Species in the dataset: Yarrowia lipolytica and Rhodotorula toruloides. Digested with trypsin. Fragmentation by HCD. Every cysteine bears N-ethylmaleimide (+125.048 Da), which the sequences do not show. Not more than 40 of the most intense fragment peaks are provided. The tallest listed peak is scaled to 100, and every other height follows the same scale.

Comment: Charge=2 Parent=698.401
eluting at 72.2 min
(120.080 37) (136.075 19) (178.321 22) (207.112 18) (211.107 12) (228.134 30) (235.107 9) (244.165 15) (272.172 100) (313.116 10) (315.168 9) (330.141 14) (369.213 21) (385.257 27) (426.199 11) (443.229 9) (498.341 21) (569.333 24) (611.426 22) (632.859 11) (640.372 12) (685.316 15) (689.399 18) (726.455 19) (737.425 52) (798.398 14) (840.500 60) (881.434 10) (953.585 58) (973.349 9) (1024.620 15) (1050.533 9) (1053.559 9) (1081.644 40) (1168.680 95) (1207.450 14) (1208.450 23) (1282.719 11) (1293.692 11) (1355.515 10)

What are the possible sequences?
{"INSGALNDILIPR": "very high"}

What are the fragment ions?
b2-NH3 211.107, b2 228.134, y2 272.172, b3 315.168, int(NSGA) 330.141, y3 385.257, b5-NH3 426.199, b5 443.229, y4 498.341, y5 611.426, y12-H2O++ 632.859, prec-H2O++ 689.399, y6 726.455, y7 840.500, b9-NH3 881.434, y8 953.585, y9 1024.620, y10 1081.644, y11 1168.680, y12 1282.719

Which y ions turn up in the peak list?
y2, y3, y4, y5, y6, y7, y8, y9, y10, y11 and y12.

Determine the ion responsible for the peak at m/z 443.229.
m/z 443.229, ion b5, the first 5 residues (INSGA), charge 1+.

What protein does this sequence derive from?
Lon protease homolog, mitochondrial (FGENESH: predicted gene_1.188, A0A0K3C6Q9, Rhodotorula toruloides), residues 1209 to 1221; number of other genes with the same peptide: 1.